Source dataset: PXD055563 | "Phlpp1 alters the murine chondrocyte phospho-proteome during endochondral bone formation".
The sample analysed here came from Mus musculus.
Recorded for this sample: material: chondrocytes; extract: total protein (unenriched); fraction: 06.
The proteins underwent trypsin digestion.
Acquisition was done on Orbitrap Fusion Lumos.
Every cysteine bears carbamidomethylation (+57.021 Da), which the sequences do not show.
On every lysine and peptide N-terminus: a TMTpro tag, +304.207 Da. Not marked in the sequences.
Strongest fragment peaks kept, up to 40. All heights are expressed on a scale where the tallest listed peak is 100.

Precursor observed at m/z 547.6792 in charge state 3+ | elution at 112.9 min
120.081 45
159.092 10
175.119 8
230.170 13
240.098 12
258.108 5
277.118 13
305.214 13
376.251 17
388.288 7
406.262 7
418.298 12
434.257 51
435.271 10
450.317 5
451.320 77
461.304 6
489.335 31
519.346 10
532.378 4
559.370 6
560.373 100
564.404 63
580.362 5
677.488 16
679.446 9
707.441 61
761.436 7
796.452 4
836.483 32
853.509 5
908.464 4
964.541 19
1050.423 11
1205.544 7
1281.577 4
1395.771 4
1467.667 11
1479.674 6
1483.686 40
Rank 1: ALAFEQLLK (85%); alternatively ALAFEQIIK (15%)
Mass alone cannot separate the I and L versions.
Mods: only the fixed ones; Molecular formula: C65[13C]14H131N13[15N]4O19; Calculated monoisotopic mass: 1640.0158 Da; Backbone bonds with an ion: 8 of 8; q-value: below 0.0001; Observed mass: 1640.016 Da
Identified fragments under the best match:
120.08  F immonium
240.10  internal EQ-H2O
258.11  internal EQ
277.12  internal FE
305.21  tag ion
376.25  b1
451.32  y1
489.34  b2
532.38  a3
560.37  b3
564.40  y2
677.49  y3
679.45  a4
707.44  b4
836.48  b5
964.54  b6